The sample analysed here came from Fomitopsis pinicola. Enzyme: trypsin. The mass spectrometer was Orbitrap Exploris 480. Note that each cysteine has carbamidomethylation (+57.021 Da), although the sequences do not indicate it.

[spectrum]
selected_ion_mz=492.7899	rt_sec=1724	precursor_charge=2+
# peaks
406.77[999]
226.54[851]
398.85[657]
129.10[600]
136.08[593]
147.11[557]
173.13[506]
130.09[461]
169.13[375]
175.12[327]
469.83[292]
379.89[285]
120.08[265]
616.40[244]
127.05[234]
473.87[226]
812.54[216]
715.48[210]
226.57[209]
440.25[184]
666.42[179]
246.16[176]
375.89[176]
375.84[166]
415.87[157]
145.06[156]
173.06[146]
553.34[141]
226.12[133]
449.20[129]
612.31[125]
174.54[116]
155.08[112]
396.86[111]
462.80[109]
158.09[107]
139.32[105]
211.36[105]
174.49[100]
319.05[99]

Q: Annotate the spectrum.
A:
ion	m/z
y7^2	406.77
y1-H2O	129.10
y1	147.11
y1-NH3	130.09
y5	616.40
y7	812.54
y6	715.48
int. PVKDII	666.42
a2	145.06
b2	173.06
int. PVKDI	553.34
b6	612.31

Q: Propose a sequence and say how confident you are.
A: GDPVKDIIK
Probability: 99%

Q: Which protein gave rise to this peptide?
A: Voltage-gated potassium channel subunit beta-1 channel subunit beta-1 (DAEQUDRAFT_749630, A0A165SMP2, Daedalea quercina), residues 44 to 52 (not unique: other genes encoding it, 4).

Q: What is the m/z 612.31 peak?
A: m/z 612.31 is labelled b6, which refers to the first 6 residues (GDPVKD), charge 1+.